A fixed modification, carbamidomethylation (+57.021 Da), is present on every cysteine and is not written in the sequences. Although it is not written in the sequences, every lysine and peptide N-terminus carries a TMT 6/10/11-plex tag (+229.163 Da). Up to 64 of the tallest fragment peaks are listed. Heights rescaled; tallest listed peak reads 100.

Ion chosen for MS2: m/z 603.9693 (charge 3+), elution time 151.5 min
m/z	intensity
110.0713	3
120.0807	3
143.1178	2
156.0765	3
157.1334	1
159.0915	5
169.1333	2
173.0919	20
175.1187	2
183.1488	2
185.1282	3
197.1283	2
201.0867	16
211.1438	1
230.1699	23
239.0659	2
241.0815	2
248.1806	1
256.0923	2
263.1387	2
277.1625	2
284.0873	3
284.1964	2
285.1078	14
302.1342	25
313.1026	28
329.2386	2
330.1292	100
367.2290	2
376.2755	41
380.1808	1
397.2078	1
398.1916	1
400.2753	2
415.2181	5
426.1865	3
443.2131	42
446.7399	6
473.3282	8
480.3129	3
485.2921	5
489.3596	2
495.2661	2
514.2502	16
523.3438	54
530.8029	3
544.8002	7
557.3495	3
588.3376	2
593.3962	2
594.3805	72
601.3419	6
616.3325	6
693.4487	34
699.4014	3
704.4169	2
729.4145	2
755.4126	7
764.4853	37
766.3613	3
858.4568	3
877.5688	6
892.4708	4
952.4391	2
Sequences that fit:
1) PGTMIEWGNYWAR | 60%
2) something else | 40%
Fragment matches: 159.0915 W immonium | 175.1187 y1 | 230.1699 whole tag | 485.2921 b3 | 588.3376 a4 | 616.3325 b4 | 729.4145 b5 | 766.3613 y6 | 858.4568 b6 | 952.4391 y7

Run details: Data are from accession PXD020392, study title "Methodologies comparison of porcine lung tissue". Sample from Sus scrofa domesticus. The sample: material: lung tissue; tmt mix: control and hydrogen sulfide inhalation lung samples; fraction: fraction 4. Digestion enzyme: trypsin. Instrument: Orbitrap Fusion Lumos, HCD.